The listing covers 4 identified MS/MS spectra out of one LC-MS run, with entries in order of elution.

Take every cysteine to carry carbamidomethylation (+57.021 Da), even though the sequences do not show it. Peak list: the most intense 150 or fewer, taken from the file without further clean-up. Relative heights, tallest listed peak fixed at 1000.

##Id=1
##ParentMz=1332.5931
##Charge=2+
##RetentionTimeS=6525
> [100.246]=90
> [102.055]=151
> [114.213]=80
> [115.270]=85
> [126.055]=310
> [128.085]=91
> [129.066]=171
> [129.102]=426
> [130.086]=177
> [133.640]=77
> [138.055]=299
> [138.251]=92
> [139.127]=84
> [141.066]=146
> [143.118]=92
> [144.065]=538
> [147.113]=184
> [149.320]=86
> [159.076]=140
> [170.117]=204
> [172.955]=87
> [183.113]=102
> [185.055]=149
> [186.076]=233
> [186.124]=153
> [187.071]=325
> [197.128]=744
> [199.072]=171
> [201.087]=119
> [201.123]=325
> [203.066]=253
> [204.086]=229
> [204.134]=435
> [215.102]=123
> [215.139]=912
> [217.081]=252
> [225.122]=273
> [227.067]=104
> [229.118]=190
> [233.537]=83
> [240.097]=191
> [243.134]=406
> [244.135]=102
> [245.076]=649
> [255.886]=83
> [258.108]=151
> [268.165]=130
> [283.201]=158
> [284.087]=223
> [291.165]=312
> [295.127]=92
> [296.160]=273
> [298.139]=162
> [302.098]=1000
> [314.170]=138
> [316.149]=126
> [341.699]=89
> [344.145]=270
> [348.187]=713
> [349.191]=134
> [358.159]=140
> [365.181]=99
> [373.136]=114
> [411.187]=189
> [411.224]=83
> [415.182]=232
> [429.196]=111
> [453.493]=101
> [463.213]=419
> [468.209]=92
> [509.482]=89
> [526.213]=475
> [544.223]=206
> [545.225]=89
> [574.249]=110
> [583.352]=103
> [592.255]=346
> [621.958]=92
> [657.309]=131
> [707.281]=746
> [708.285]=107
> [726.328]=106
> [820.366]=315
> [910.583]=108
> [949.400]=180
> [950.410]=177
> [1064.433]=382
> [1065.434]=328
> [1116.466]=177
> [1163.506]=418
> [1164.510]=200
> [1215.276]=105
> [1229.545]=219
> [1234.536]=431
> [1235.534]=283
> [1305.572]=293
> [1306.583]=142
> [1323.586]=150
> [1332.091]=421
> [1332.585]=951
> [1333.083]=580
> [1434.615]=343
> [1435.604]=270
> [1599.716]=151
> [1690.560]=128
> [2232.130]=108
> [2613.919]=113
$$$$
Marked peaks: [(147.113, "y1 +K"), (204.134, "y2 +G"), (291.165, "y3 +S"), (348.187, "y4 +G"), (463.213, "y5 +D"), (592.255, "y6 +E"), (707.281, "y7 +D"), (820.366, "y8 +I"), (949.400, "y9 +E"), (1064.433, "y10 +D"), (1163.506, "y11 +V"), (1234.536, "y12 +A"), (1305.572, "y13 +A"), (1434.615, "y14 +E"), (243.134, "b2 +EI"), (314.170, "b3 +A"), (429.196, "b4 +D"), (544.223, "b5 +D"), (657.309, "b6 +L"), (1116.466, "b10"), (1229.545, "b11 +L"), (1599.716, "b15"), (129.102, "y1-H2O"), (130.086, "y1-NH3"), (186.124, "y2-H2O"), (574.249, "y6-H2O"), (225.122, "b2-H2O"), (296.160, "b3-H2O"), (411.187, "b4-H2O"), (526.213, "b5-H2O"), (726.328, "b7-H2O"), (102.055, "a1"), (215.139, "a2"), (1323.586, "prec-NH3 2+"), (1332.091, "prec 2+"), (159.076, "int(AD-CO)"), (183.113, "int(LS-H2O)"), (185.055, "int(SD-H2O)"), (187.071, "int(AD)"), (201.087, "int(EA)"), (201.123, "int(LS)"), (203.066, "int(SD)"), (215.102, "int(VD)"), (217.081, "int(DE-CO)"), (227.067, "int(DE-H2O)"), (229.118, "int(DL)"), (240.097, "int(EQ-H2O)"), (245.076, "int(DE)"), (258.108, "int(EQ)"), (298.139, "int(DLS-H2O)"), (302.098, "int(ADD)"), (316.149, "int(DLS)"), (344.145, "int(DDL)"), (358.159, "int(DEI)"), (373.136, "int(DEQ)"), (415.182, "int(IADD)"), (244.135, "b2 13C"), (349.191, "y4 13C"), (545.225, "b5 13C"), (708.285, "y7 13C"), (950.410, "y9 13C"), (1065.434, "y10 13C"), (1164.510, "y11 13C"), (1235.534, "y12 13C"), (1306.583, "y13 13C"), (1332.585, "prec 2+ 13C"), (1333.083, "prec 2+ 13C2")]
Interpretation: EIADDLSDEQLEAAVDEIDEDGSGK as its M+1 isotope (prob. 0.99)
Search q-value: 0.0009 | Protein: BMA-PAT-10, isoform c (Bma-pat-10, A0A1I9G673)

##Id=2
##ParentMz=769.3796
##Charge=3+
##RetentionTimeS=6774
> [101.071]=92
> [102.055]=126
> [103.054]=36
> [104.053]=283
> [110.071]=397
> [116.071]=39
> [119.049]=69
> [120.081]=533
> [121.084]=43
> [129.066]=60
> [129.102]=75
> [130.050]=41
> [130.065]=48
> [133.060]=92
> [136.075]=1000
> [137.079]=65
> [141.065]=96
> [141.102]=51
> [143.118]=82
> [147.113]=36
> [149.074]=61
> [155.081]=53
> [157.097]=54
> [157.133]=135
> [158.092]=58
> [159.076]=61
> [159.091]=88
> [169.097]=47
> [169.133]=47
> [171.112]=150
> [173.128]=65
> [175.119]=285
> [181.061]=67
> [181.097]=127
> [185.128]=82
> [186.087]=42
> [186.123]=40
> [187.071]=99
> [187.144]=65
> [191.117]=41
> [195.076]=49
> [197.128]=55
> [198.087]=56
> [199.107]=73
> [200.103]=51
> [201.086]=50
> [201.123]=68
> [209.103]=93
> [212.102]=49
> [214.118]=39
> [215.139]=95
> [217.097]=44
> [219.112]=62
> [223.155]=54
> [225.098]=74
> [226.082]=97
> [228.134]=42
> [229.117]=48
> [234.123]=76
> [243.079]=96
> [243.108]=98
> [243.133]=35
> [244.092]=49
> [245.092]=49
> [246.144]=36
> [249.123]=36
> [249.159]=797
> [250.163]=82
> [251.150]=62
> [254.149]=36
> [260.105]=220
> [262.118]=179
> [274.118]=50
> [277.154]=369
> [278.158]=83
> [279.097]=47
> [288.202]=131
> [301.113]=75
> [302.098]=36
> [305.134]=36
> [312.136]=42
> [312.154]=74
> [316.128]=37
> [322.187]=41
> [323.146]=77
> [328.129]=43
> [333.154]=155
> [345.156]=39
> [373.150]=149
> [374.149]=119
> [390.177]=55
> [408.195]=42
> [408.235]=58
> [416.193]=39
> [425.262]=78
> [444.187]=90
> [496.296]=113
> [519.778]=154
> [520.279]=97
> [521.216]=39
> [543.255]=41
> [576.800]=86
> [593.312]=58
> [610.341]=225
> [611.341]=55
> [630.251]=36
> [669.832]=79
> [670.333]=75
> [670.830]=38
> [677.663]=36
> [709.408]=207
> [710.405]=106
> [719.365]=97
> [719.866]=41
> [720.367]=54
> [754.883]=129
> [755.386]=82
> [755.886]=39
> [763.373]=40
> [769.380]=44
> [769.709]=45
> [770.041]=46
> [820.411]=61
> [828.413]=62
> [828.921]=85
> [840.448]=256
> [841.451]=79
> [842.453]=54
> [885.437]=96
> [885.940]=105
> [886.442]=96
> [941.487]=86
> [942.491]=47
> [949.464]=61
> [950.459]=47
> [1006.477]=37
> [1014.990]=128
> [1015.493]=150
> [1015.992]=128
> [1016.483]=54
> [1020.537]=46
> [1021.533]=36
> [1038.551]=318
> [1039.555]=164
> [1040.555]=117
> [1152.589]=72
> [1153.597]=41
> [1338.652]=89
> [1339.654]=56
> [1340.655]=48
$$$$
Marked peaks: [(175.119, "y1 +R"), (288.202, "y2 +L"), (425.262, "y3 +H"), (496.296, "y4 +A"), (610.341, "y5 +N"), (709.408, "y6 +V"), (840.448, "y7 +M"), (941.487, "y8 +T"), (1038.551, "y9 +P"), (519.778, "y9 2+"), (1152.589, "y10 +N"), (576.800, "y10 2+"), (1338.652, "y12 +GE"), (669.832, "y12 2+"), (719.365, "y13 2+ +V"), (754.883, "y14 2+ +A"), (828.413, "y15 2+ +F"), (885.437, "y16 2+ +N"), (949.464, "y17 2+ +Q"), (1014.990, "y18 2+ +M"), (277.154, "b2 +YI"), (408.195, "b3 +M"), (158.092, "y1-NH3"), (408.235, "y3-NH3"), (593.312, "y5-NH3"), (1020.537, "y9-H2O"), (1006.477, "b9-H2O"), (249.159, "a2"), (763.373, "prec-NH3 3+"), (129.102, "int(VG-CO)"), (143.118, "int(AV-CO)"), (157.097, "int(VG)"), (159.076, "int(GE-CO)"), (171.112, "int(AV)"), (181.097, "int(PT-H2O)"), (186.087, "int(NA)"), (186.123, "int(VN-CO)"), (187.071, "int(GE)"), (191.117, "int(FA-CO)"), (199.107, "int(PT)"), (209.103, "int(AH)"), (212.102, "int(NP)"), (214.118, "int(VN)"), (219.112, "int(FA)"), (223.155, "int(HL-CO)"), (226.082, "int(EN-H2O)"), (228.134, "int(AVG)"), (234.123, "int(NF-CO)"), (243.108, "int(QN)"), (244.092, "int(EN)"), (251.150, "int(HL)"), (260.105, "int(MQ)"), (262.118, "int(NF)"), (301.113, "int(GEN)"), (322.187, "int(AHL)"), (323.146, "int(NAH)"), (333.154, "int(NFA)"), (345.156, "int(MVN)"), (374.149, "int(MQN)"), (390.177, "int(QNF)"), (416.193, "int(MVNA)"), (444.187, "int(NPTM)"), (521.216, "int(MQNF)"), (543.255, "int(PTMVN)"), (101.071, "Q immonium"), (102.055, "E immonium"), (104.053, "M immonium"), (110.071, "H immonium"), (120.081, "F immonium"), (136.075, "Y immonium"), (121.084, "F immonium 13C"), (137.079, "Y immonium 13C"), (250.163, "a2 13C"), (278.158, "b2 13C"), (520.279, "y9 2+ 13C"), (611.341, "y5 13C"), (670.333, "y12 2+ 13C"), (670.830, "y12 2+ 13C2"), (710.405, "y6 13C"), (719.866, "y13 2+ 13C"), (720.367, "y13 2+ 13C2"), (755.386, "y14 2+ 13C"), (755.886, "y14 2+ 13C2"), (828.921, "y15 2+ 13C"), (841.451, "y7 13C"), (842.453, "y7 13C2"), (885.940, "y16 2+ 13C"), (886.442, "y16 2+ 13C2"), (942.491, "y8 13C"), (1015.493, "y18 2+ 13C"), (1015.992, "y18 2+ 13C2"), (1021.533, "y9-H2O 13C"), (1039.555, "y9 13C"), (1040.555, "y9 13C2"), (1153.597, "y10 13C"), (1339.654, "y12 13C"), (1340.655, "y12 13C2")]
Interpretation: YIMQNFAVGENPTMVNAHLR as its M+1 isotope (prob. 0.99)
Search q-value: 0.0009

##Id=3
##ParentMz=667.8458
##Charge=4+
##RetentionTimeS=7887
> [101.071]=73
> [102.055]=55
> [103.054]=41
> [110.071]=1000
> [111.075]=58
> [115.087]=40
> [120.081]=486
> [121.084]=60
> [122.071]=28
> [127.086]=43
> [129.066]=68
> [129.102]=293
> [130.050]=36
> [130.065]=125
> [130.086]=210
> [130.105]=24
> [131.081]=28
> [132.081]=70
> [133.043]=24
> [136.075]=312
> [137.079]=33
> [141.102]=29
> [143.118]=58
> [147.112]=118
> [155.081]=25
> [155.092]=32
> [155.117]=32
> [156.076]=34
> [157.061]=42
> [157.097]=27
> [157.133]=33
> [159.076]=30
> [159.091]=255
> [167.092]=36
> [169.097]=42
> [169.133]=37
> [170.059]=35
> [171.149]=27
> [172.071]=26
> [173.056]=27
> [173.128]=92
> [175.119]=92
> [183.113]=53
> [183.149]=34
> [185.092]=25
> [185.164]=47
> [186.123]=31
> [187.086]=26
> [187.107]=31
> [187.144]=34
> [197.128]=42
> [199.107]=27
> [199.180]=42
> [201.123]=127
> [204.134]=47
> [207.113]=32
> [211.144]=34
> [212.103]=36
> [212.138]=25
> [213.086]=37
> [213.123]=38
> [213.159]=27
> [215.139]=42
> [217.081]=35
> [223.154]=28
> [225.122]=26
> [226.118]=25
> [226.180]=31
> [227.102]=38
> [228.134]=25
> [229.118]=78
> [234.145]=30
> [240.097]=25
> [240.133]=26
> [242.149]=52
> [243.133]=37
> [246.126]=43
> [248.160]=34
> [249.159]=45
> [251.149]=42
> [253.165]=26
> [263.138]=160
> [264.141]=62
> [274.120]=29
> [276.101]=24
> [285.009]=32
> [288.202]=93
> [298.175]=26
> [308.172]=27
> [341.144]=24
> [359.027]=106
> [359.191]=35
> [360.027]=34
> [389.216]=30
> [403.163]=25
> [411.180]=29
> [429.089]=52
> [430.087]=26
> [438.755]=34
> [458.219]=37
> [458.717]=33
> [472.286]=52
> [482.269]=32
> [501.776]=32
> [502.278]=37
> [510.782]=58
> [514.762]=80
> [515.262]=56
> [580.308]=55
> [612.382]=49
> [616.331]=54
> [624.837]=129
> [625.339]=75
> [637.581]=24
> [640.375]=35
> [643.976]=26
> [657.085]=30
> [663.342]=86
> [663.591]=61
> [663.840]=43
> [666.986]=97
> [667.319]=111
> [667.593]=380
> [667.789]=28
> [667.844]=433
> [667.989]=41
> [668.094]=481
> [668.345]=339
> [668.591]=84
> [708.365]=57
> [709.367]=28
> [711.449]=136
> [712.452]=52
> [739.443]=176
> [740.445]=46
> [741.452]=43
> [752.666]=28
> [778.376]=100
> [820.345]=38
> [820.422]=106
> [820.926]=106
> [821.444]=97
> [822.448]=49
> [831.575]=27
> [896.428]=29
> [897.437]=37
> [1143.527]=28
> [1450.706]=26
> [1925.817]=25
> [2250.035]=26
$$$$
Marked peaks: [(147.112, "y1 +K"), (248.160, "y2 +T"), (778.376, "y6"), (458.219, "y7 2+ +H"), (514.762, "y8 2+ +L"), (896.428, "y15 2+"), (472.286, "b4"), (640.375, "b6 +PA"), (739.443, "b7 +V"), (438.755, "b8 2+ +H"), (482.269, "b9 2+ +S"), (510.782, "b10 2+ +G"), (624.837, "b12 2+ +ID"), (820.422, "b15 2+ +LYD"), (129.102, "y1-H2O"), (130.086, "y1-NH3"), (359.191, "y3-NH3"), (185.092, "b2-H2O"), (298.175, "b3-H2O"), (228.134, "b4-NH3 2+"), (501.776, "b10-H2O 2+"), (612.382, "a6"), (711.449, "a7"), (663.342, "prec-NH3 4+"), (667.593, "prec 4+"), (308.172, "int(AVH)"), (403.163, "int(CLE)"), (411.180, "int(LHC)"), (101.071, "Q immonium"), (102.055, "E immonium"), (110.071, "H immonium"), (133.043, "C(cam) immonium"), (136.075, "Y immonium"), (111.075, "H immonium 13C"), (137.079, "Y immonium 13C"), (458.717, "y7 2+ 13C"), (502.278, "b10-H2O 2+ 13C"), (515.262, "y8 2+ 13C"), (625.339, "b12 2+ 13C"), (663.591, "prec-NH3 4+ 13C"), (663.840, "prec-NH3 4+ 13C2"), (667.844, "prec 4+ 13C"), (668.094, "prec 4+ 13C2"), (668.345, "prec 4+ 13C3"), (712.452, "a7 13C"), (740.445, "b7 13C"), (741.452, "b7 13C2"), (820.926, "b15 2+ 13C")]
Interpretation: TTLRPAVHSGIDLYDLHCLEQTK as its M+1 isotope (prob. 0.98)
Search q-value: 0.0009 | Protein: BMA-NOAH-1, isoform a (bma-noah-1, A0A0K0J6N4)

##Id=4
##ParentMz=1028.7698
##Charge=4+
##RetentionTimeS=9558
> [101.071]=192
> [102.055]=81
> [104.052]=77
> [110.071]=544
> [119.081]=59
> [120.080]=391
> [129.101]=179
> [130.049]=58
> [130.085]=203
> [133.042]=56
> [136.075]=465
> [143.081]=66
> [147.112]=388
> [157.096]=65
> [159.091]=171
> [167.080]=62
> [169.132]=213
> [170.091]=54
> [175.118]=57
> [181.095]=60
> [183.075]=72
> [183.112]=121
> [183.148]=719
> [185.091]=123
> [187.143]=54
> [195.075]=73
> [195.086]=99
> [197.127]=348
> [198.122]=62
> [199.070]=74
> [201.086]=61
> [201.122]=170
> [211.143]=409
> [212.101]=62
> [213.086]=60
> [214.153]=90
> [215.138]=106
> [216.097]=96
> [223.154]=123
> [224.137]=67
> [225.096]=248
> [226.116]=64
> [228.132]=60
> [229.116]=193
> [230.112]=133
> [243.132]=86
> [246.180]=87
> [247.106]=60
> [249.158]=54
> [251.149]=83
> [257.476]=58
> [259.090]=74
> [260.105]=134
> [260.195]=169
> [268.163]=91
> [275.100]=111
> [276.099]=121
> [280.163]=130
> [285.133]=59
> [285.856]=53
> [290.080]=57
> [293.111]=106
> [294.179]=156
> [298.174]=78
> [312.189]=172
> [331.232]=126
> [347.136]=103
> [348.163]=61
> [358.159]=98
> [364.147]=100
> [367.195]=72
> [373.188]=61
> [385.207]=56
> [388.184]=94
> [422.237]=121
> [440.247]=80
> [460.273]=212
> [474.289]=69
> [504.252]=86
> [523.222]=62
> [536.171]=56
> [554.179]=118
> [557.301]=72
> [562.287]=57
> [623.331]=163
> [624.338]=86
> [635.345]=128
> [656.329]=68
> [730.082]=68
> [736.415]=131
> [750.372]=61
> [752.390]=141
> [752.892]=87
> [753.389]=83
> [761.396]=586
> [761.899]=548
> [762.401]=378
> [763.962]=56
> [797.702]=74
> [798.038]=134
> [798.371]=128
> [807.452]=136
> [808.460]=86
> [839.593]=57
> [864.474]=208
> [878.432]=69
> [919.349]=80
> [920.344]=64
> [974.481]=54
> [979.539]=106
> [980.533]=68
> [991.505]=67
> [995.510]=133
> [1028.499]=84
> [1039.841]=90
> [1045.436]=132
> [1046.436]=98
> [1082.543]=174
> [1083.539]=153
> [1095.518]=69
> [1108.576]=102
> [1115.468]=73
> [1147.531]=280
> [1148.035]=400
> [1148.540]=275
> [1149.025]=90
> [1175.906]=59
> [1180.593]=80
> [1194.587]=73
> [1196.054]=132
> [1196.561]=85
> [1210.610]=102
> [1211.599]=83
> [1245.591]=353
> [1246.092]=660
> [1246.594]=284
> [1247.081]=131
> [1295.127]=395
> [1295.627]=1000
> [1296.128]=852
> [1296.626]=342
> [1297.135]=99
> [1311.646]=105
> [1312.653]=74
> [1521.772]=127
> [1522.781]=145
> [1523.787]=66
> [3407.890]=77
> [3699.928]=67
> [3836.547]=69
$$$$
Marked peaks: [(147.112, "y1 +K"), (260.195, "y2 +L"), (331.232, "y3 +A"), (460.273, "y4 +E"), (623.331, "y5 +Y"), (736.415, "y6 +L"), (864.474, "y7 +Q"), (995.510, "y8 +M"), (1082.543, "y9 +S"), (1210.610, "y10 +Q"), (1311.646, "y11 +T"), (656.329, "y11 2+"), (1521.772, "y13 +PL"), (761.396, "y13 2+"), (185.091, "b2 +SP"), (298.174, "b3 +L"), (385.207, "b4 +S"), (635.345, "b6 +HL"), (750.372, "b7 +D"), (878.432, "b8 +Q"), (991.505, "b9 +L"), (1147.531, "b21 2+"), (1196.054, "b22 2+ +P"), (797.702, "b22 3+"), (1245.591, "b23 2+ +V"), (1295.127, "b24 2+ +V"), (129.101, "y1-H2O"), (130.085, "y1-NH3"), (752.390, "y13-H2O 2+"), (167.080, "b2-H2O"), (280.163, "b3-H2O"), (367.195, "b4-H2O"), (504.252, "b5-H2O"), (974.481, "b9-NH3"), (157.096, "a2"), (169.132, "int(PV-CO)"), (183.075, "int(EA-H2O)"), (183.112, "int(LS-H2O)"), (183.148, "int(PL-CO)"), (187.143, "int(LT-CO)"), (195.086, "int(HG)"), (197.127, "int(PV)"), (201.086, "int(EA)"), (201.122, "int(LS)"), (211.143, "int(PL)"), (212.101, "int(TQ-H2O)"), (213.086, "int(DP)"), (215.138, "int(LT)"), (216.097, "int(QS)"), (223.154, "int(HL-CO)"), (225.096, "int(SH)"), (229.116, "int(LD)"), (230.112, "int(TQ)"), (251.149, "int(HL)"), (260.105, "int(MQ)"), (268.163, "int(PVA)"), (275.100, "int(YE-H2O)"), (285.133, "int(FH)"), (293.111, "int(YE)"), (294.179, "int(PLT-H2O)"), (312.189, "int(PLT)"), (347.136, "int(QSM)"), (364.147, "int(YEA)"), (373.188, "int(MQL)"), (440.247, "int(PLTQ)"), (101.071, "Q immonium"), (102.055, "E immonium"), (104.052, "M immonium"), (110.071, "H immonium"), (120.080, "F immonium"), (136.075, "Y immonium"), (624.338, "y5 13C"), (752.892, "y13-H2O 2+ 13C"), (753.389, "y13-H2O 2+ 13C2"), (761.899, "y13 2+ 13C"), (762.401, "y13 2+ 13C2"), (798.038, "b22 3+ 13C"), (798.371, "b22 3+ 13C2"), (1083.539, "y9 13C"), (1148.035, "b21 2+ 13C"), (1148.540, "b21 2+ 13C2"), (1196.561, "b22 2+ 13C"), (1246.092, "b23 2+ 13C"), (1246.594, "b23 2+ 13C2"), (1295.627, "b24 2+ 13C"), (1296.128, "b24 2+ 13C2"), (1296.626, "b24 2+ 13C3"), (1312.653, "y11 13C"), (1522.781, "y13 13C"), (1523.787, "y13 13C2")]
Interpretation: SPLSHLDQLSTPVAFFHGEDDPVVPLTQSMQLYEALK as its M+2 isotope (prob. 0.99)
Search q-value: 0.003 | Protein: BMA-DPF-4 (bma-dpf-4, A0A0K0J8Y7)

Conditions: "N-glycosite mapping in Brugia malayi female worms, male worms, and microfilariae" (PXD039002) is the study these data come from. The biological material was derived from Brugia malayi. Experimental condition: material: microfilariae; time: microfilariae; treatment: PNGase F deglycosylation in 18O water; extract: total tryptic peptides (no enrichment). Proteolysis was carried out with trypsin. Run on Q Exactive, fragmented with HCD.